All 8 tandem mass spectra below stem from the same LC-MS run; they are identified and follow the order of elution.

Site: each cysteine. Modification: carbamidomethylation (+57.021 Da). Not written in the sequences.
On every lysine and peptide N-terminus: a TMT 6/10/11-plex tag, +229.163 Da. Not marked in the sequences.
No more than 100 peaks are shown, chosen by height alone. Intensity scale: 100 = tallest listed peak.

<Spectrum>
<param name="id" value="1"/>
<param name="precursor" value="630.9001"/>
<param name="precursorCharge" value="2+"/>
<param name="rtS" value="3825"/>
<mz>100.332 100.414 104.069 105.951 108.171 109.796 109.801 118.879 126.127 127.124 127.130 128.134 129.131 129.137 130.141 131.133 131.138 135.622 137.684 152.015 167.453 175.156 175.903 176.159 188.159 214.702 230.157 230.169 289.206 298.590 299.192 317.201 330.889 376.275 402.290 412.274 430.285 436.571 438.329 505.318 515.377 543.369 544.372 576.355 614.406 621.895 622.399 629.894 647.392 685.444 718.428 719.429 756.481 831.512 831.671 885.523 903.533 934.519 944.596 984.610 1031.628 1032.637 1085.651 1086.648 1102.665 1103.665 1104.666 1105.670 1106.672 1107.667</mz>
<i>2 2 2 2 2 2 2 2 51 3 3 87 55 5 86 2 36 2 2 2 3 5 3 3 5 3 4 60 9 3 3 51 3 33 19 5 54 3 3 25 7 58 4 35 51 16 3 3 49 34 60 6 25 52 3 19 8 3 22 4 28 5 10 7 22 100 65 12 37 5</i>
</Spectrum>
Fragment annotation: 376.275: y1; 505.318: y2; 576.355: y3; 647.392: y4; 718.428: y5; 831.512: y6; 944.596: y7; 317.201: b1; 430.285: b2; 543.369: b3; 614.406: b4; 685.444: b5; 756.481: b6; 885.523: b7; 412.274: b2-H2O; 289.206: a1; 402.290: a2; 515.377: a3; 621.895: prec-H2O²⁺; 230.169: whole tag; 126.127: tag reporter; 127.124: tag reporter; 127.130: tag reporter; 128.134: tag reporter; 129.131: tag reporter; 129.137: tag reporter; 130.141: tag reporter; 131.133: tag reporter; 131.138: tag reporter; 544.372: b3 13C; 622.399: prec-H2O²⁺ 13C; 719.429: y5 13C
Likeliest peptide: SILAAAEK [99%]

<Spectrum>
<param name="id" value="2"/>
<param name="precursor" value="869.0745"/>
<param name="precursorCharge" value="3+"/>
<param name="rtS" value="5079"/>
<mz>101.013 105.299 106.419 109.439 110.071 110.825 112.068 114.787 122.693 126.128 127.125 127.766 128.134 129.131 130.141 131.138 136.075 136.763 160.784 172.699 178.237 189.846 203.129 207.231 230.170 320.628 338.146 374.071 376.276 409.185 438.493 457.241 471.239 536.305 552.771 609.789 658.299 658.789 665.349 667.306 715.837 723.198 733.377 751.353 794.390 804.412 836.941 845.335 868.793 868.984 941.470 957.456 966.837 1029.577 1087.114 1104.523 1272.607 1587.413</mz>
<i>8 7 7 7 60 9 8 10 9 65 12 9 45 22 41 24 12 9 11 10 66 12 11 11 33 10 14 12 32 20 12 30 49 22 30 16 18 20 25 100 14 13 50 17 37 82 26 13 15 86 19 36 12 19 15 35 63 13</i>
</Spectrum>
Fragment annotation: 376.276: y1; 536.305: y2; 665.349: y3; 794.390: y4; 957.456: y5; 1272.607: y8; 733.377: b4; 804.412: b5; 941.470: b6; 471.239: b6²⁺; 1104.523: b7; 552.771: b7²⁺; 609.789: b8²⁺; 667.306: b9²⁺; 715.837: b10²⁺; 751.353: b11²⁺; 658.299: b9-H2O²⁺; 658.789: b9-NH3²⁺; 110.071: H immonium; 136.075: Y immonium; 230.170: whole tag; 126.128: tag reporter; 127.125: tag reporter; 128.134: tag reporter; 129.131: tag reporter; 130.141: tag reporter; 131.138: tag reporter
Likeliest peptide: ECLTAHYNDPAFYEECK [99%]

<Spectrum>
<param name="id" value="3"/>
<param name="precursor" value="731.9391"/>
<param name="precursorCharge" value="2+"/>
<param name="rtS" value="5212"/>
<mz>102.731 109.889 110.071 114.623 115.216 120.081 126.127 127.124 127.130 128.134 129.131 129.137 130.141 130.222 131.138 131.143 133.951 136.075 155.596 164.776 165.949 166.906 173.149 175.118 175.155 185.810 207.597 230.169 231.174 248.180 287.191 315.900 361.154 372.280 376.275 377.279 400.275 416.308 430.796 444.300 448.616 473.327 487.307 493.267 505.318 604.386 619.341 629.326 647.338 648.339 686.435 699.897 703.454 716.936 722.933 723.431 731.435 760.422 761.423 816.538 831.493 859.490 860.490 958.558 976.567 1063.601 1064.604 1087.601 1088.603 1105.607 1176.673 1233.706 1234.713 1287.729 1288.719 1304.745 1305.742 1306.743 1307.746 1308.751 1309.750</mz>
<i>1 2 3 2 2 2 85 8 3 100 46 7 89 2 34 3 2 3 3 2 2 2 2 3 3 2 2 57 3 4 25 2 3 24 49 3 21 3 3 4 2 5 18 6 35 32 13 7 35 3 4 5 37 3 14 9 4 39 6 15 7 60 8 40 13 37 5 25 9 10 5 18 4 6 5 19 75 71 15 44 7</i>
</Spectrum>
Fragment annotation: 376.275: y1; 505.318: y2; 604.386: y3; 703.454: y4; 816.538: y5; 976.567: y6; 1063.601: y7; 287.191: b1; 400.275: b2; 487.307: b3; 647.338: b4; 760.422: b5; 859.490: b6; 958.558: b7; 1087.601: b8; 686.435: y4-NH3; 629.326: b4-H2O; 372.280: a2; 619.341: a4; 831.493: a6; 722.933: prec-H2O²⁺; 361.154: ISC internal; 230.169: whole tag; 126.127: tag reporter; 127.124: tag reporter; 127.130: tag reporter; 128.134: tag reporter; 129.131: tag reporter; 129.137: tag reporter; 130.141: tag reporter; 131.138: tag reporter; 131.143: tag reporter; 231.174: whole tag 13C; 377.279: y1 13C; 648.339: b4 13C; 723.431: prec-H2O²⁺ 13C; 761.423: b5 13C; 860.490: b6 13C; 1064.604: y7 13C; 1088.603: b8 13C
Likeliest peptide: GISCIVVEK [99%]

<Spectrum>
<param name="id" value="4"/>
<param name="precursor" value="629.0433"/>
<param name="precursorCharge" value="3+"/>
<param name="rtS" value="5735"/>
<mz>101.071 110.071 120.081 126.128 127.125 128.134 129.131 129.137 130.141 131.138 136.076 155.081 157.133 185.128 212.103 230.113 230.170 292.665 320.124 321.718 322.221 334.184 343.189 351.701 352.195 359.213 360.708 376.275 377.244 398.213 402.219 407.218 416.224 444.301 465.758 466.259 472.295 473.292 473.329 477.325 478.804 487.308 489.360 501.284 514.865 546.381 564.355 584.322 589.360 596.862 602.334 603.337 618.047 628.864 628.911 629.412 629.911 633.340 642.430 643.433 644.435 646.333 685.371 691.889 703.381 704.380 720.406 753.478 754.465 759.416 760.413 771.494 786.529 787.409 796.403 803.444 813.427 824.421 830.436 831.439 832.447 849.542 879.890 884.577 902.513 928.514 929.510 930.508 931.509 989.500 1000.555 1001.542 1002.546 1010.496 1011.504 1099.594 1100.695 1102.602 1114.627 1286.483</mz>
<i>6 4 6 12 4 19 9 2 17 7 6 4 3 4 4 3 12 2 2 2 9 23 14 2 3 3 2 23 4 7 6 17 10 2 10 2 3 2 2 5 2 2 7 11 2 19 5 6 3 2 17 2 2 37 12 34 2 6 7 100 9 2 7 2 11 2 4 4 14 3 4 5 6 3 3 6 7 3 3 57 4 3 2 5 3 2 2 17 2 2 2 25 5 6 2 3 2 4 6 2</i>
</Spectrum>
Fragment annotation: 376.275: y1; 489.360: y2; 546.381: y3; 643.433: y4; 322.221: y4²⁺; 771.494: y5; 884.577: y6; 402.219: b2; 501.284: b3; 602.334: b4; 703.381: b5; 831.439: b6; 930.508: b7; 1001.542: b8; 1114.627: b9; 754.465: y5-NH3; 584.322: b4-H2O; 685.371: b5-H2O; 813.427: b6-H2O; 473.292: a3; 803.444: a6; 902.513: a7; 155.081: PG internal; 157.133: AL-CO internal; 185.128: AL internal; 212.103: TQ-H2O internal; 230.113: TQ internal; 101.071: Q immonium; 230.170: whole tag; 126.128: tag reporter; 127.125: tag reporter; 128.134: tag reporter; 129.131: tag reporter; 129.137: tag reporter; 130.141: tag reporter; 131.138: tag reporter; 603.337: b4 13C; 644.435: y4 13C; 704.380: b5 13C; 832.447: b6 13C; 931.509: b7 13C; 1002.546: b8 13C
Likeliest peptide: GDVTTQVALQPGLK [99%]

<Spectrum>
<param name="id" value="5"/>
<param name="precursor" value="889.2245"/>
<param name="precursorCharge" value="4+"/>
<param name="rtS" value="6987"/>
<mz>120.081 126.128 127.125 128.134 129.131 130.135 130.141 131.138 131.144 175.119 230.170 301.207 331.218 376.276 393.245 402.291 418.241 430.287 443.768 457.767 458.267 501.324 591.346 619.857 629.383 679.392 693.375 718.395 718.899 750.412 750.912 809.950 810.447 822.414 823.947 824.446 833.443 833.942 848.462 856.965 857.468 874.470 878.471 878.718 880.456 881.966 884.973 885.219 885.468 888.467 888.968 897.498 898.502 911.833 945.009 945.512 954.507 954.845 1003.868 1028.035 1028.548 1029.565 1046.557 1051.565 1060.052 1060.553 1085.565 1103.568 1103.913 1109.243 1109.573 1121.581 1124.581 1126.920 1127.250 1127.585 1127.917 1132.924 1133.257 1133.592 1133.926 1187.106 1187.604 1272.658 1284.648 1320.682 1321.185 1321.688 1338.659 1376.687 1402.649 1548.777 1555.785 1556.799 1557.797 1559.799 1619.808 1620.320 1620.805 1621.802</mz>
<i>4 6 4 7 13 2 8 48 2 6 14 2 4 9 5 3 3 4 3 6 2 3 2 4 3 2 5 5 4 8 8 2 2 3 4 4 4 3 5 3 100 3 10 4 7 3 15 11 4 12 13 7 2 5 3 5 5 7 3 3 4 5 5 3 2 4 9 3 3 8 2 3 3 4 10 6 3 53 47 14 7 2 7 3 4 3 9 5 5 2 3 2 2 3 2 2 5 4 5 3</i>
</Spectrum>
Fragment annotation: 175.119: y1; 418.241: y4; 693.375: y6; 822.414: y7; 718.395: y10²⁺; 833.443: y12²⁺; 954.507: y14²⁺; 1028.035: y15²⁺; 1187.106: y18²⁺; 1320.682: y21²⁺; 301.207: b1; 501.324: b3; 629.383: b4; 393.245: b5²⁺; 457.767: b6²⁺; 591.346: b9²⁺; 619.857: b10²⁺; 750.412: b12²⁺; 823.947: b13²⁺; 945.009: b15²⁺; 1060.052: b17²⁺; 1376.687: y22-NH3²⁺; 897.498: b6-NH3; 1051.565: b8-NH3; 884.973: prec-NH3⁴⁺; 120.081: F immonium; 230.170: whole tag; 126.128: tag reporter; 127.125: tag reporter; 128.134: tag reporter; 129.131: tag reporter; 130.135: tag reporter; 130.141: tag reporter; 131.138: tag reporter; 131.144: tag reporter; 458.267: b6²⁺ 13C; 718.899: y10²⁺ 13C; 750.912: b12²⁺ 13C; 824.446: b13²⁺ 13C; 833.942: y12²⁺ 13C; 885.219: prec-NH3⁴⁺ 13C; 885.468: prec-NH3⁴⁺ 13C2; 898.502: b6-NH3 13C; 945.512: b15²⁺ 13C; 1060.553: b17²⁺ 13C
Likeliest peptide: ASLQREPGLGFNFELTEQQKEFQATAR [99%]

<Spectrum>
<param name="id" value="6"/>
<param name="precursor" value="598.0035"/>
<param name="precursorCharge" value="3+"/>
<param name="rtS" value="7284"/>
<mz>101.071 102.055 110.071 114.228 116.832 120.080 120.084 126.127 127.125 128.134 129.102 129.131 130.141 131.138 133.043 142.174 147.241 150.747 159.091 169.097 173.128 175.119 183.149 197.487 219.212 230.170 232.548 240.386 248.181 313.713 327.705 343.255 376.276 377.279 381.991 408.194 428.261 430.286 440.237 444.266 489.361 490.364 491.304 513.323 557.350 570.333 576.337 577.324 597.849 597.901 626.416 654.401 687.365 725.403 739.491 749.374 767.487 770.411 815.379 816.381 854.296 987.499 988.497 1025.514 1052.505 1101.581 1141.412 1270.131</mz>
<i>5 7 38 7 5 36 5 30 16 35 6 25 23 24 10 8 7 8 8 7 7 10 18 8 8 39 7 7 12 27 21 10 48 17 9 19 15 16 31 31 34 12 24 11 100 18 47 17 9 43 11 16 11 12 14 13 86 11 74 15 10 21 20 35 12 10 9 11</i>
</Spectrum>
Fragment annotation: 175.119: y1; 440.237: y3; 815.379: y6; 408.194: y6²⁺; 1025.514: y8; 444.266: b2; 557.350: b3; 654.401: b4; 767.487: b5; 739.491: a5; 101.071: Q immonium; 110.071: H immonium; 230.170: whole tag; 126.127: tag reporter; 127.125: tag reporter; 128.134: tag reporter; 129.131: tag reporter; 130.141: tag reporter; 131.138: tag reporter; 816.381: y6 13C
Likeliest peptide: VDIPLPIPYDHQR [99%]

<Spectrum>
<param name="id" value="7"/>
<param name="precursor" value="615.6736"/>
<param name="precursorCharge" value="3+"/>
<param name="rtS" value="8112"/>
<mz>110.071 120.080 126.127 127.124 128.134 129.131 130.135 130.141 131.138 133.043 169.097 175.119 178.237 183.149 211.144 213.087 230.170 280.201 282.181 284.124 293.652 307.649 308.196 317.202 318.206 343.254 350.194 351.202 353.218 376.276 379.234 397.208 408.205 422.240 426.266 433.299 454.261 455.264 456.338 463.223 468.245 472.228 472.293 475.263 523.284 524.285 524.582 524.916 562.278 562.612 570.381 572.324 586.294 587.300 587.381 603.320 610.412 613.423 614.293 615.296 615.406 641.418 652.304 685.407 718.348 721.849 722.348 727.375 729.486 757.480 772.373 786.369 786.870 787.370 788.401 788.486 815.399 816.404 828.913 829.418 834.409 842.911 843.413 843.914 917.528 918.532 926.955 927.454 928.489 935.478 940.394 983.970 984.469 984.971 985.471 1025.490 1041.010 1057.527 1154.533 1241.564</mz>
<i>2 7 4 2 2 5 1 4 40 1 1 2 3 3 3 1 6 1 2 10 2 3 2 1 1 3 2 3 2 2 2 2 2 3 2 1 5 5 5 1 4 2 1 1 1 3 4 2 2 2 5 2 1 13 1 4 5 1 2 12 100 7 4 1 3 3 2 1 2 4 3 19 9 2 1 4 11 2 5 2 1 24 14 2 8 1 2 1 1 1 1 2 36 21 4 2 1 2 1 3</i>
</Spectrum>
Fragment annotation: 175.119: y1; 475.263: y4; 603.320: y5; 718.348: y6; 815.399: y7; 408.205: y7²⁺; 928.489: y8; 1057.527: y9; 343.254: b1; 456.338: b2; 570.381: b3; 641.418: b4; 788.486: b5; 917.528: b6; 586.294: y5-NH3; 293.652: y5-NH3²⁺; 613.423: a4; 120.080: F immonium; 230.170: whole tag; 126.127: tag reporter; 127.124: tag reporter; 128.134: tag reporter; 129.131: tag reporter; 130.135: tag reporter; 130.141: tag reporter; 131.138: tag reporter; 816.404: y7 13C; 918.532: b6 13C
Likeliest peptide: LINAFELPDQSVNR [99%]

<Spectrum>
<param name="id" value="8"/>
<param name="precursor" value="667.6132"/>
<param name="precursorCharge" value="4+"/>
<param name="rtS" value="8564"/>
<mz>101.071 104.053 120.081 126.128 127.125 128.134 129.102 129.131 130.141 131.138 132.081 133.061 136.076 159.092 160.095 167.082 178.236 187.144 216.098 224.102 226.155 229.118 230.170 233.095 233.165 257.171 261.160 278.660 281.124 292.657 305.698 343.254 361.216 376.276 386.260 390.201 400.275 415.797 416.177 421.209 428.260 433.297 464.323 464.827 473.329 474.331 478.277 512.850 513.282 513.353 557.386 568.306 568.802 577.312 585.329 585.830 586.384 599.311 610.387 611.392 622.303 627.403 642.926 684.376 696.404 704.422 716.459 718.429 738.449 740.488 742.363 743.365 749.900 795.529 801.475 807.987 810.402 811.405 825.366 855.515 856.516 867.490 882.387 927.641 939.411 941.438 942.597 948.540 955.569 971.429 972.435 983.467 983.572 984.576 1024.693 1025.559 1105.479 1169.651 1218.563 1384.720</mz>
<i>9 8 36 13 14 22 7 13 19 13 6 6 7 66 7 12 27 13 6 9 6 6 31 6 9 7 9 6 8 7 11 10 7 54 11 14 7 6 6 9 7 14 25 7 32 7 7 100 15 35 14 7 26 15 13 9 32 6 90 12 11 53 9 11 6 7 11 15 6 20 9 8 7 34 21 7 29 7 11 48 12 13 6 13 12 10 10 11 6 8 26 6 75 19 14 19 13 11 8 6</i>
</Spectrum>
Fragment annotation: 376.276: y1; 257.171: y2²⁺; 610.387: y3; 305.698: y3²⁺; 738.449: y4; 867.490: y5; 1025.559: y7; 513.282: y7²⁺; 577.312: y8²⁺; 684.376: y10²⁺; 749.900: y11²⁺; 343.254: b1; 400.275: b2; 627.403: b4; 740.488: b5; 855.515: b6; 983.572: b7; 1169.651: b8; 361.216: y4-NH3²⁺; 568.306: y8-H2O²⁺; 568.802: y8-NH3²⁺; 1384.720: b10-NH3; 416.177: QSAE internal; 101.071: Q immonium; 104.053: M immonium; 159.092: W immonium; 230.170: whole tag; 126.128: tag reporter; 127.125: tag reporter; 128.134: tag reporter; 129.131: tag reporter; 130.141: tag reporter; 131.138: tag reporter; 160.095: W immonium 13C; 611.392: y3 13C; 856.516: b6 13C; 984.576: b7 13C
Likeliest peptide: LGLNLDQWMTIQSAEQPHK [99%]
Probable co-eluting peptide: TLLPM(ox)PGVMVGDIGK (3+, m/z 668.05): 433.297: y2; 557.386: b3; 718.429: y5; 801.475: b5; 948.540: y7

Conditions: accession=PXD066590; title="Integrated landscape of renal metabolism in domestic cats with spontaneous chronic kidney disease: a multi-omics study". The sample material stems from Felis catus. Recorded for this sample: material: kidney medulla. Proteolysis was carried out with trypsin. Source instrument: Orbitrap Fusion Lumos.